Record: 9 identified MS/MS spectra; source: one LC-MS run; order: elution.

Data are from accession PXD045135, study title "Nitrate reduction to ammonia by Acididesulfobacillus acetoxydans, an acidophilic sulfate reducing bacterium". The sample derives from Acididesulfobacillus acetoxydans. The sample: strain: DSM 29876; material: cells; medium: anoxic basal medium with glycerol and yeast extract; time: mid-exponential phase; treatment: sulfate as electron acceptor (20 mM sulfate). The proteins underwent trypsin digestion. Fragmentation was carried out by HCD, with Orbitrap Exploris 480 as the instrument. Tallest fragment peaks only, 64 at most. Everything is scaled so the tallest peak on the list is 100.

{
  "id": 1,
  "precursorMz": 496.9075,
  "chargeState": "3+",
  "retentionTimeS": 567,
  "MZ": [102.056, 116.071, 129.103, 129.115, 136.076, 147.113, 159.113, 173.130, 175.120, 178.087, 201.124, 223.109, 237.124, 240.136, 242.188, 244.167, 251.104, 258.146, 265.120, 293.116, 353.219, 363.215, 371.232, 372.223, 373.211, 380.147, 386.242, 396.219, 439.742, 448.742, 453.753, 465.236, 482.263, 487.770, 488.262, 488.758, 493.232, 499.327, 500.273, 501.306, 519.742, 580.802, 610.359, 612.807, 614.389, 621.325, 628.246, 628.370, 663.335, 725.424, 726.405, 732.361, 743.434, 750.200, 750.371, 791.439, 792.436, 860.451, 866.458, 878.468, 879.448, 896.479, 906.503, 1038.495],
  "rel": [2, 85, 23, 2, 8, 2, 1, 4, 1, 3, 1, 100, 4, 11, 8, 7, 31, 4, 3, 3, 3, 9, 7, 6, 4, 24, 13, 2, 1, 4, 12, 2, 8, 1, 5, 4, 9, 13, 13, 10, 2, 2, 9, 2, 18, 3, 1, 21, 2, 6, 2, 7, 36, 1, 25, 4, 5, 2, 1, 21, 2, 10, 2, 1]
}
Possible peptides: {"TYSVEETASAM(ox)RK": "very likely"}
Marked peaks: {"102.056": "immonium E", "129.103": "y1-H2O", "129.115": "immonium R", "136.076": "immonium Y", "147.113": "y1", "237.124": "a2", "265.120": "b2", "580.802": "y11-CH4SO(2+)", "612.807": "y11(2+)", "1038.495": "y9"}
Probably mixed in: SYELKEKP/2 at m/z 497.27, with y1 116.071, y2 244.167, b2 251.104, y3 373.211, b3 380.147, b4 493.232, y4 501.306, y5 614.389, b5 621.325, y6 743.434, b6 750.371, b7 878.468, y7 906.503

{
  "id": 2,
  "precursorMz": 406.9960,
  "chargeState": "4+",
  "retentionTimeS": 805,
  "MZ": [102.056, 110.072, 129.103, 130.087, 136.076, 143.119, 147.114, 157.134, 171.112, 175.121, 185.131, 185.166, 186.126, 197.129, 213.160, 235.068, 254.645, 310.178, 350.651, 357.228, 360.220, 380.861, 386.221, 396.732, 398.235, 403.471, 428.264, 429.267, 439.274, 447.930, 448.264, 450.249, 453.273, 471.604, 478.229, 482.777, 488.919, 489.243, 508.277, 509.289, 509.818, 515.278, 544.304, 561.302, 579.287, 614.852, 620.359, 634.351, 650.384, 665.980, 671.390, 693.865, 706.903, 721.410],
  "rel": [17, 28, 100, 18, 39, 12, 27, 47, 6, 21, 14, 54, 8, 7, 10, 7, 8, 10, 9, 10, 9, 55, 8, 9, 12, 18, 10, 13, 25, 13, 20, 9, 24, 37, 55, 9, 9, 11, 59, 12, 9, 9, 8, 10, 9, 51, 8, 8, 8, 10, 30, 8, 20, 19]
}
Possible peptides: {"VIAIAKRDHIPTYK": "near certain"}
Marked peaks: {"110.072": "immonium H", "129.103": "y1-H2O", "130.087": "y1-NH3", "136.076": "immonium Y", "147.114": "y1", "157.134": "internal IA-CO", "185.131": "internal IA", "185.166": "a2", "213.160": "b2", "254.645": "y4(2+)", "310.178": "y2", "439.274": "b12(3+)", "447.930": "y11(3+)", "448.264": "y11(3+)+i", "471.604": "y12(3+)", "508.277": "y4", "515.278": "y8(2+)", "614.852": "y10(2+)", "671.390": "y11(2+)", "706.903": "y12(2+)"}

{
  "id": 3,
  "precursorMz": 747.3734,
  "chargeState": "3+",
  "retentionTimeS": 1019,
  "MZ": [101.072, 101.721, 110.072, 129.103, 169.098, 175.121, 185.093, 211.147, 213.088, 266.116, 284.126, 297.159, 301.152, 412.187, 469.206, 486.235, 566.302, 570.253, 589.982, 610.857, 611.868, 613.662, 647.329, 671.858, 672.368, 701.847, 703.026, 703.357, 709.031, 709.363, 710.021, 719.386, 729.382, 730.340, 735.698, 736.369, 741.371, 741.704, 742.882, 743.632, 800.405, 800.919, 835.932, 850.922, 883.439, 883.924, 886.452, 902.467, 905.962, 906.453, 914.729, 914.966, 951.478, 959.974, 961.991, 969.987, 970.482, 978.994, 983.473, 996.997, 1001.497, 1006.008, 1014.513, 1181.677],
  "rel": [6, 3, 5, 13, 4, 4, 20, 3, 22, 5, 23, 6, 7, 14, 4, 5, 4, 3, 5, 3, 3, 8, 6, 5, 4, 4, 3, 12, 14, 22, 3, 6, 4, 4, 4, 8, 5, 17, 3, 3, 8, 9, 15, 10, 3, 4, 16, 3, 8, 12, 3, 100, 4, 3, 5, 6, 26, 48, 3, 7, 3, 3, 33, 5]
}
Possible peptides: {"DPAQGTAQEAAEEARRESVPK": "very likely"}
Marked peaks: {"101.072": "immonium Q", "129.103": "y1-H2O", "169.098": "internal PA", "185.093": "a2", "213.088": "b2", "266.116": "b3-H2O", "284.126": "b3", "297.159": "internal PAQ", "301.152": "internal TAQ", "412.187": "b4", "469.206": "b5", "486.235": "internal EEAR", "570.253": "b6", "671.858": "y12(2+)", "709.031": "y20(3+)", "709.363": "y20(3+)+i", "741.371": "prec-H2O(3+)", "741.704": "prec-NH3(3+)", "800.405": "y14(2+)", "835.932": "y15(2+)", "886.452": "y16(2+)", "905.962": "y17-H2O(2+)", "906.453": "y17-NH3(2+)", "914.966": "y17(2+)", "969.987": "y18-H2O(2+)", "970.482": "y18-NH3(2+)", "978.994": "y18(2+)", "1006.008": "y19-NH3(2+)", "1014.513": "y19(2+)"}

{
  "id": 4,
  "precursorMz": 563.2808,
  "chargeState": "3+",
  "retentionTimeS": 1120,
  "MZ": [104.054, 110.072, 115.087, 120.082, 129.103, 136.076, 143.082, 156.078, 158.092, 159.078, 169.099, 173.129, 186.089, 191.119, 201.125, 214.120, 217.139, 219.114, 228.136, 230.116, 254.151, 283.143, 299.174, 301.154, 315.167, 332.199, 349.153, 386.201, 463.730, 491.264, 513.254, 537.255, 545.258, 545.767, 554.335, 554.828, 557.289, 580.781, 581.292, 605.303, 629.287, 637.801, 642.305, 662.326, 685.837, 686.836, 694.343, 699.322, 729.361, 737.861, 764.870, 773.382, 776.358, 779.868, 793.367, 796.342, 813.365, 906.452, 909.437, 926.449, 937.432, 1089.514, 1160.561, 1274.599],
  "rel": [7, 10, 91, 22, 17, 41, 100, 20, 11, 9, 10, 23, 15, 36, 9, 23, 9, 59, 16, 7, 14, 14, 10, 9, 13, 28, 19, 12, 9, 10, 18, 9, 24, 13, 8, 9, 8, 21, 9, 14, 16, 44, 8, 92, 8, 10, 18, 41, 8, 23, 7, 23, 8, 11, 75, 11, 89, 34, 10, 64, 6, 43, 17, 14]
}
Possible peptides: {"AAASINAYLNGENRSH": "near certain"}
Marked peaks: {"110.072": "immonium H", "115.087": "a2", "136.076": "immonium Y", "143.082": "b2", "156.078": "y1", "158.092": "internal NA-CO", "159.078": "internal AS", "173.129": "internal SI-CO", "186.089": "internal NA", "201.125": "internal SI", "214.120": "b3", "228.136": "internal IN", "230.116": "internal AAS", "283.143": "b4-H2O", "299.174": "internal INA", "301.154": "b4", "315.167": "internal SIN", "349.153": "internal NAY", "463.730": "y8(2+)", "513.254": "y4", "545.258": "y9(2+)", "580.781": "y10(2+)", "629.287": "y11-NH3(2+)", "637.801": "y11(2+)", "642.305": "y5", "685.837": "y12-NH3(2+)", "694.343": "y12(2+)", "699.322": "y6", "737.861": "y13(2+)", "764.870": "y14-NH3(2+)", "773.382": "y14(2+)", "796.342": "y7-NH3", "813.365": "y7", "926.449": "y8", "1089.514": "y9", "1160.561": "y10", "1274.599": "y11"}

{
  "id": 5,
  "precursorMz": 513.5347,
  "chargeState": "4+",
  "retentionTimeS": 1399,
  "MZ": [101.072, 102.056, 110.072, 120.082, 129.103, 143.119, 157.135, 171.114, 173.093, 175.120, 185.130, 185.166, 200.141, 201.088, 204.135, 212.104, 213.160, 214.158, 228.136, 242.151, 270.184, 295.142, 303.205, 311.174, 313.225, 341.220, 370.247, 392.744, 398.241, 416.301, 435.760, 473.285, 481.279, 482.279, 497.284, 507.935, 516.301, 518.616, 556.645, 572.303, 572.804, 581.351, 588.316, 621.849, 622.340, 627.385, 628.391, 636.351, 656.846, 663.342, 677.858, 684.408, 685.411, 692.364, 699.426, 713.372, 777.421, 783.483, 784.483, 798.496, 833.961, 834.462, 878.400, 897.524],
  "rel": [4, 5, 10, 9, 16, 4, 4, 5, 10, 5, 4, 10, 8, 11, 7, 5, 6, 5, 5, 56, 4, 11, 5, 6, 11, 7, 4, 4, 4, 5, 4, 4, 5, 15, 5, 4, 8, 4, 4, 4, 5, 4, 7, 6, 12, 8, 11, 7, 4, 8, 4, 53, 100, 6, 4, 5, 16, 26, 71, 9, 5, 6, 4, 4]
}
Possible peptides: {"AEALIGIAHPDFREDLRK": "very likely"}
Marked peaks: {"102.056": "immonium E", "110.072": "immonium H", "120.082": "immonium F", "129.103": "y1-H2O", "173.093": "a2", "200.141": "y3-NH3(2+)", "201.088": "b2", "416.301": "y3", "482.279": "y7(2+)", "518.616": "y13(3+)", "588.316": "y9(2+)", "656.846": "y10(2+)", "692.364": "y11(2+)", "777.421": "y13(2+)", "833.961": "y14(2+)", "834.462": "y14(2+)+i"}
Probably mixed in: AGIVGLPNVGK/2 at m/z 512.81, with y2 204.135, b3 242.151, y3 303.205, b4 341.220, b5 398.241, y6 627.385, y7 684.408, y8 783.483

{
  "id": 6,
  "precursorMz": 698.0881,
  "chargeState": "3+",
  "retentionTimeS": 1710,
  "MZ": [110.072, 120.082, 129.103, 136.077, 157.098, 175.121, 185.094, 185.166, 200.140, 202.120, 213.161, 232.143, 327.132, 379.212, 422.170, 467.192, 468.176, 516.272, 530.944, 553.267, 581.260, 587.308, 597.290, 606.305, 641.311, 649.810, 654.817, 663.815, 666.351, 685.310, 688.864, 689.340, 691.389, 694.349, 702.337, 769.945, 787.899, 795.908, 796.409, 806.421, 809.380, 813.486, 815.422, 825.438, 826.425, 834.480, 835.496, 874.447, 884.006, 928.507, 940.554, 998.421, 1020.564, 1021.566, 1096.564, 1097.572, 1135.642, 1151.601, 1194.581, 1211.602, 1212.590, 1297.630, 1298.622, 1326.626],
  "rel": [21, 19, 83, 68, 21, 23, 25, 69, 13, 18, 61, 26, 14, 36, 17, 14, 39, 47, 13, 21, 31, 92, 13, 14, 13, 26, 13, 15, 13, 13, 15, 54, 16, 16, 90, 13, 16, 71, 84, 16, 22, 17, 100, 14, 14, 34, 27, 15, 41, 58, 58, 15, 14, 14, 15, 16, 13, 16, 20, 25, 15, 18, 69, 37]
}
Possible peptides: {"VLLVEQDGVVKVGTPVLAGAK": "very likely"}
Marked peaks: {"129.103": "y1-H2O", "185.166": "a2", "200.140": "y2-H2O", "213.161": "b2", "769.945": "y16(2+)", "813.486": "y9", "834.480": "y17(2+)", "884.006": "y18(2+)", "940.554": "y19(2+)"}

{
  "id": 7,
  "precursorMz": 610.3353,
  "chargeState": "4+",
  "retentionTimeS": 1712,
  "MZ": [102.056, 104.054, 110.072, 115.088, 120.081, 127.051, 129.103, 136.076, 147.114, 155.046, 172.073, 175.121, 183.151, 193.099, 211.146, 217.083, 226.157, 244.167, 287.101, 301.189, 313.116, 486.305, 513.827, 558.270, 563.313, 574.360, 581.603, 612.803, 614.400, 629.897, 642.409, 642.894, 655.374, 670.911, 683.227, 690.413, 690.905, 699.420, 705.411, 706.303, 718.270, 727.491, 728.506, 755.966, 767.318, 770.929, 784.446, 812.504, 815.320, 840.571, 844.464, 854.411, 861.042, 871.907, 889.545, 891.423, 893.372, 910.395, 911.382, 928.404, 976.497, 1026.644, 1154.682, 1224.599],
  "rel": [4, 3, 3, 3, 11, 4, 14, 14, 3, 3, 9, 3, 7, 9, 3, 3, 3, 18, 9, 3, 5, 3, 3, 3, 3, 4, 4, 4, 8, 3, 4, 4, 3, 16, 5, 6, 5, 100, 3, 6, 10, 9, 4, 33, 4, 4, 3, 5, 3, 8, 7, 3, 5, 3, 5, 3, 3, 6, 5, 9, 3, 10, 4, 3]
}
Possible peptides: {"GNDATDSGPIIGGGSLWILKNKPK": "near certain"}
Marked peaks: {"129.103": "y1-H2O", "147.114": "y1", "155.046": "b2-NH3", "172.073": "b2", "183.151": "internal PI-CO", "211.146": "internal PI", "217.083": "internal TD", "226.157": "y2-H2O", "244.167": "y2", "287.101": "b3", "486.305": "y4", "513.827": "y8(2+)", "574.360": "y16(3+)", "614.400": "y5", "642.409": "y11(2+)", "670.911": "y12(2+)", "690.413": "y13-H2O(2+)", "690.905": "y13-NH3(2+)", "699.420": "y13(2+)", "718.270": "b8", "727.491": "y6", "755.966": "y14(2+)", "812.504": "y15(2+)", "815.320": "b9", "840.571": "y7", "861.042": "y16(2+)", "889.545": "y17(2+)", "910.395": "b10-H2O", "911.382": "b10-NH3", "928.404": "b10", "1026.644": "y8"}

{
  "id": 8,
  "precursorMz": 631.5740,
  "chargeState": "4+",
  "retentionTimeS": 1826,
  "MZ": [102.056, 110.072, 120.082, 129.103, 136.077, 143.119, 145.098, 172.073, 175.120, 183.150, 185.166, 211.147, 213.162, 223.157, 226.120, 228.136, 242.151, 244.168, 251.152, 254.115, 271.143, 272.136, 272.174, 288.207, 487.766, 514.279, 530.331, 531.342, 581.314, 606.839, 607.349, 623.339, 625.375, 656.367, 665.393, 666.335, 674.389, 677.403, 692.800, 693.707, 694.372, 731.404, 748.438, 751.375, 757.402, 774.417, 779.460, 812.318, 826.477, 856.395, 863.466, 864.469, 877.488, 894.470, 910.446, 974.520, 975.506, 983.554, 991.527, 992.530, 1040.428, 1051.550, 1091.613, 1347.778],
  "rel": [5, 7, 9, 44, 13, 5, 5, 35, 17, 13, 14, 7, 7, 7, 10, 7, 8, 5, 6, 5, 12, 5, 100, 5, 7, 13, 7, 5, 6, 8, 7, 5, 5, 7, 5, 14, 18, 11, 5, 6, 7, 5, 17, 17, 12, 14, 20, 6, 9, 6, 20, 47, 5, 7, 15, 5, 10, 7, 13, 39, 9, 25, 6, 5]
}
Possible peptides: {"TAEHEDELDTKDLVDLLKADPR": "very likely"}
Marked peaks: {"102.056": "immonium E", "110.072": "immonium H", "145.098": "a2", "175.120": "y1", "272.174": "y2", "692.800": "b12(2+)", "751.375": "b20(3+)", "812.318": "b7", "856.395": "b15(2+)", "1040.428": "b9"}
Probably mixed in: GNVQDAFELIR/2 at m/z 631.33, with b2 172.073, b3 271.143, y2 288.207, y4 530.331, y5 677.403, y6 748.438, y7 863.466, y8 991.527

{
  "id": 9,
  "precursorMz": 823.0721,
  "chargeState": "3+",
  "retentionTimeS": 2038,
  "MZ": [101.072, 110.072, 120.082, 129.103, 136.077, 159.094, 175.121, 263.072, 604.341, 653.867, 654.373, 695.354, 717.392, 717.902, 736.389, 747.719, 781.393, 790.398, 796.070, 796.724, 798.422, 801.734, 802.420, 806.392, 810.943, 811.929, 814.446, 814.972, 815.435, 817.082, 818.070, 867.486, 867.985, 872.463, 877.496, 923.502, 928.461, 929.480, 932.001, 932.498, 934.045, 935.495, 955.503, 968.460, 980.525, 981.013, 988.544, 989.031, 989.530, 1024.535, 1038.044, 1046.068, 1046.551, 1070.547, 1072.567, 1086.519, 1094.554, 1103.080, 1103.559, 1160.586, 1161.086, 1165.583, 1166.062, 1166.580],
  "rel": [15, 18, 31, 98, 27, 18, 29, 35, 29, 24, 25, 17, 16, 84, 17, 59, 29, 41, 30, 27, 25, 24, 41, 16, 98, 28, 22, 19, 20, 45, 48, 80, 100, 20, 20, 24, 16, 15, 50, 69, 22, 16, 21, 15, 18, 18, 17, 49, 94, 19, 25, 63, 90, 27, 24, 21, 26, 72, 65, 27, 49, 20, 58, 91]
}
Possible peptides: {"M(ox)DNNNELWQVRLDKIEMFR": "near certain"}
Marked peaks: {"101.072": "immonium Q", "120.082": "immonium F", "159.094": "immonium W", "175.121": "y1", "263.072": "b2", "604.341": "y9(2+)", "653.867": "y10(2+)", "654.373": "y10(2+)+i", "695.354": "y5", "717.902": "y11(2+)", "801.734": "prec-CH4SO(3+)", "802.420": "y12-NH3(2+)", "810.943": "y12(2+)", "817.082": "prec-H2O(3+)", "867.486": "y13(2+)", "867.985": "y13(2+)+i", "923.502": "y14-NH3(2+)", "932.001": "y14(2+)", "932.498": "y14(2+)+i", "980.525": "y15-NH3(2+)", "989.031": "y15(2+)", "989.530": "y15(2+)+i", "1094.554": "y17-NH3(2+)", "1103.080": "y17(2+)", "1160.586": "y18(2+)", "1161.086": "y18(2+)+i"}